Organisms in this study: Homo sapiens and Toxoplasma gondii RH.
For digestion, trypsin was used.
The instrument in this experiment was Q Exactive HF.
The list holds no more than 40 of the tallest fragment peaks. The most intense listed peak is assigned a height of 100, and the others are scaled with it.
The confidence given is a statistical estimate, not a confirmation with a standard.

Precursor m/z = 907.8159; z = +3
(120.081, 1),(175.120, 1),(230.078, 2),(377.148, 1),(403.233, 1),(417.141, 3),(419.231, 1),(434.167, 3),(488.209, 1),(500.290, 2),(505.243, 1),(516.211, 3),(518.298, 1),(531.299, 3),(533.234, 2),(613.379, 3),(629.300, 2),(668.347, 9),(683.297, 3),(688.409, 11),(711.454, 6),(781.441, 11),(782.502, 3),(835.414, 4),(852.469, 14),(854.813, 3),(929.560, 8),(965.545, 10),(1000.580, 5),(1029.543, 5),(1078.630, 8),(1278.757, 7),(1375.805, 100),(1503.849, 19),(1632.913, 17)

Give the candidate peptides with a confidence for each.
DNFGVLQTDVEGAPSLLLALHQIDR (prob. 99%)

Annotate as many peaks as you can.
1375.81 y12, 1503.85 y14, 1632.91 y15, 852.47 y7, 781.44 y6, 688.41 y12++, 965.55 y8, 668.35 y5, 1078.63 y9, 1278.76 y11, 1029.54 y19-H2O++, 434.17 b4, 531.30 y4, 417.14 b4-NH3, 516.21 b5-NH3, 230.08 b2, 533.23 b5, 629.30 b6-NH3, 505.24 a5, 377.15 b3, 120.08 imm F, 175.12 y1, 403.23 y3

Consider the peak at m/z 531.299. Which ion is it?
For m/z 531.299, the assignment is y4: the last 4 residues (QIDR), charge 1+.

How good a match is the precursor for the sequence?
The mass error is +4.6 ppm, as the calculated m/z is 907.8117.

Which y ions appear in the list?
y1, y3, y4, y5, y6, y7, y8, y9, y11, y12, y14 and y15.